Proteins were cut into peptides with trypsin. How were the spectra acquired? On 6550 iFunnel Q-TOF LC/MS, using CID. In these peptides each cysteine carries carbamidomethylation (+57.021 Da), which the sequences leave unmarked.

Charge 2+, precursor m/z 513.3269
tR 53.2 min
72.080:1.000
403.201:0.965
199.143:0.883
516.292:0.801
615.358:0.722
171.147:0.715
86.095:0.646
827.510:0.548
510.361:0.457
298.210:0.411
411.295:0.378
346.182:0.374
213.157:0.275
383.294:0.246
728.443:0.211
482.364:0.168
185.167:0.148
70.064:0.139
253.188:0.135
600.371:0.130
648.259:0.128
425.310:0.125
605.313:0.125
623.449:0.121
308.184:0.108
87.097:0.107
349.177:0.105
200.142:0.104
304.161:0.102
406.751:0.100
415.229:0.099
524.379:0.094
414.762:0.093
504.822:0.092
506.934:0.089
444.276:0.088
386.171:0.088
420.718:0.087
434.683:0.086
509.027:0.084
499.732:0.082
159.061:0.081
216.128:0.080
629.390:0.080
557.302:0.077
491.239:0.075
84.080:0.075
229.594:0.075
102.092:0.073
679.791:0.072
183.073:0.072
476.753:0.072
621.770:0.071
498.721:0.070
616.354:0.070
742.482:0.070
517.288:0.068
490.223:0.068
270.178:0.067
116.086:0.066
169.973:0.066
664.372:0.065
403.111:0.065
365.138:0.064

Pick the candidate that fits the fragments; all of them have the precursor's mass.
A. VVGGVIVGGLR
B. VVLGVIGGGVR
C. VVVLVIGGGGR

Option C: VVVLVIGGGGR. b and y ions that find a matching peak: 2 for A, 2 for B and 12 for C.

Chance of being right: 99%
Peak labels:
346.182	y4
403.201	y5
516.292	y6
615.358	y7
308.184	y7²⁺
728.443	y8
827.510	y9
199.143	b2
298.210	b3
411.295	b4
510.361	b5
623.449	b6
171.147	a2
504.822	precursor-NH3²⁺
213.157	VL internal
270.178	VIG internal
425.310	VLVI internal
72.080	imm(V)
86.095	imm(L/I)
87.097	imm(L/I) iso1